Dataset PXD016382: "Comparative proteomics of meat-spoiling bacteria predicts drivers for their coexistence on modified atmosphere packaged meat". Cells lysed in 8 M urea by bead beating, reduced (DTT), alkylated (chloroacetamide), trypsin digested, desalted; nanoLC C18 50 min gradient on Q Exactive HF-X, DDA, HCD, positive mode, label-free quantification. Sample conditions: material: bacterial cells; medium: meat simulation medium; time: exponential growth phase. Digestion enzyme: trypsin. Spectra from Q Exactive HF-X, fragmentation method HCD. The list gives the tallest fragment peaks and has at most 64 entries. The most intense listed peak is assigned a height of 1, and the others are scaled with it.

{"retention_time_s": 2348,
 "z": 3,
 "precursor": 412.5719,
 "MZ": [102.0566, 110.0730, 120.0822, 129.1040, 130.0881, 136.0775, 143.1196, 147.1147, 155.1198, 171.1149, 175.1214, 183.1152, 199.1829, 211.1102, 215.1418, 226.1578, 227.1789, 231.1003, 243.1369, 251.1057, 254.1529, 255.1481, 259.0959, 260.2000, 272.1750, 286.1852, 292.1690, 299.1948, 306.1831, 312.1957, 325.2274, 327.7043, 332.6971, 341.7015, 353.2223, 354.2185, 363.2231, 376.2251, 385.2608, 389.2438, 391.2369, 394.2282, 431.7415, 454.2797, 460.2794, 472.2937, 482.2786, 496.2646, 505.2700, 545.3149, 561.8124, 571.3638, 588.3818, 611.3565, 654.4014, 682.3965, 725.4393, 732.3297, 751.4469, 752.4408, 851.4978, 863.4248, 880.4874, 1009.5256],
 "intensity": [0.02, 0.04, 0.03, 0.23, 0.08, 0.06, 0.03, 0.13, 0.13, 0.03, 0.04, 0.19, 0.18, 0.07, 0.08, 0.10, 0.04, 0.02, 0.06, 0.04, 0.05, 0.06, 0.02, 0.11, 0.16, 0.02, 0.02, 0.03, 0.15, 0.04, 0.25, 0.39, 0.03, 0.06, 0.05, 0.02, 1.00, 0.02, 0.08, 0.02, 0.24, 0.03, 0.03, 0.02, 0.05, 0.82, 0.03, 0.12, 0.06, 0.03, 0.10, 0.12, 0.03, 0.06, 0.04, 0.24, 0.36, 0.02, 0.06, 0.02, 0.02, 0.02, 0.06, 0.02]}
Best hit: LLEEYKAEIK 99%
Molecular formula: C57H94N12O18
Monoisotopic mass: 1234.6809 Da
Error: +10.5 ppm
Share of listed intensity explained: 21%
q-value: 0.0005
From protein: DNA-binding protein (KIJ07_04650, A0ABS7V3P8)
Residues: 137-146
Organism: Leuconostoc gelidum
Precursor neutral mass: 1234.694 Da
Specificity: one end was not made by the enzyme
Order not shown by the fragments: none
Labelled peaks:
147.1147: y1
260.2000: y2
389.2438: y3
460.2794: y4
588.3818: y5
751.4469: y6
376.2251: y6(2+)
880.4874: y7
1009.5256: y8
505.2700: y8(2+)
561.8124: y9(2+)
227.1789: b2
129.1040: y1-H2O
130.0881: y1-NH3
431.7415: y7-H2O(2+)
496.2646: y8-H2O(2+)
199.1829: a2
102.0566: immonium E
136.0775: immonium Y